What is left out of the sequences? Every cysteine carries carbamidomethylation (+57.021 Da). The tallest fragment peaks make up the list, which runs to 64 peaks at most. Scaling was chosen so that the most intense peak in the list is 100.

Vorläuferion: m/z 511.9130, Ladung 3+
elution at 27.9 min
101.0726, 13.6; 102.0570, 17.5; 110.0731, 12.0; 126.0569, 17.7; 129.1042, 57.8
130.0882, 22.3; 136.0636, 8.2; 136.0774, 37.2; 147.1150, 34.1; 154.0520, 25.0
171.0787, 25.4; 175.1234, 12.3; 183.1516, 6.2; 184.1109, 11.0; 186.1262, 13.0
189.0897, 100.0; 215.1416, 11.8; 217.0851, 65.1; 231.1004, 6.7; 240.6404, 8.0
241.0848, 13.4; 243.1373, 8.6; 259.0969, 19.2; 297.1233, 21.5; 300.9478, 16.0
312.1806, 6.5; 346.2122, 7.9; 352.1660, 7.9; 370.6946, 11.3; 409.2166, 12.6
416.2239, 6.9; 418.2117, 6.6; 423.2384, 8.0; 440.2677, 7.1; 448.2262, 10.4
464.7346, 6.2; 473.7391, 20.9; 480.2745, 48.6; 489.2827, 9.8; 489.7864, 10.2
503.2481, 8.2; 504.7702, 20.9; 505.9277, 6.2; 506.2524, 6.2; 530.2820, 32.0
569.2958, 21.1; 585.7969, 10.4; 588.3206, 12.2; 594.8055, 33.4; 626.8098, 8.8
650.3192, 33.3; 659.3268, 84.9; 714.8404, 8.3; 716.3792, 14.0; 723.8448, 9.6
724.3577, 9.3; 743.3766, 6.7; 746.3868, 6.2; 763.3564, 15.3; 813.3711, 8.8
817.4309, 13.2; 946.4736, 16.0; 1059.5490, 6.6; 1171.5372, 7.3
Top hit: SEEELEAERDAQK
Assignment confidence: 0.99
Runners-up: -
Mods: none; Molecular formula: C61H100N18O28; Bonds covered: 9 of 12; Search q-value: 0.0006; Measured neutral mass: 1532.717 Da
Peak labels:
101.07 → immonium Q
102.06 → immonium E
129.10 → y1-H2O+
130.09 → y1-NH3+
147.12 → y1+
189.09 → a2+
215.14 → internal-EL-CO
217.09 → b2+
231.10 → internal-EE-CO
241.08 → internal-EE-H2O
243.14 → internal-EL
259.10 → internal-EE
346.21 → y3+
409.22 → y7++
464.73 → y8-H2O++
473.74 → y8++
530.28 → y9++
585.80 → y10-H2O++
594.81 → y10++
650.32 → y11-H2O++
659.33 → y11++
714.84 → y12-H2O++
723.84 → y12++
746.39 → y6+
817.43 → y7+
946.47 → y8+
1059.55 → y9+

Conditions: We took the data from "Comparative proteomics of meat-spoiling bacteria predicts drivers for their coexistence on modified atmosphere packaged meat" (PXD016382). Recorded for this sample: material: bacterial cells; medium: meat simulation medium; time: exponential growth phase. Enzyme used for proteolysis: trypsin. Run on Q Exactive HF-X, fragmented with HCD.